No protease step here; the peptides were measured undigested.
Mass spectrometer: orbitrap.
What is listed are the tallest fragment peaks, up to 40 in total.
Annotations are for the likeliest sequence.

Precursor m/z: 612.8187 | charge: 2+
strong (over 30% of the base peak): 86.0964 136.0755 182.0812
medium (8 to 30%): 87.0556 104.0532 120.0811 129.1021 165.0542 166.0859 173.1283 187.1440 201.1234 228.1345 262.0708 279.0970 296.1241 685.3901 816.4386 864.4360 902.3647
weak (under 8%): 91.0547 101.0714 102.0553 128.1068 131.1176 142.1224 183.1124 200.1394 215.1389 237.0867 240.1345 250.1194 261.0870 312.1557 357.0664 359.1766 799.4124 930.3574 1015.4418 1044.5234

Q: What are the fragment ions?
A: 86.10 is immonium L/I, 136.08 is immonium Y, 182.08 is y1, 685.39 is b6, 279.10 is y2-17, 296.12 is y2, 228.13 is internal-NL, 173.13 is a2, 104.05 is immonium M, 87.06 is immonium N, 201.12 is b2, 183.11 is b2-18, 102.06 is immonium E, 359.18 is internal-NLM, 312.16 is b3-18, 200.14 is internal-NL-28

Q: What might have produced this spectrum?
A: VTEKNLMLNY (99%)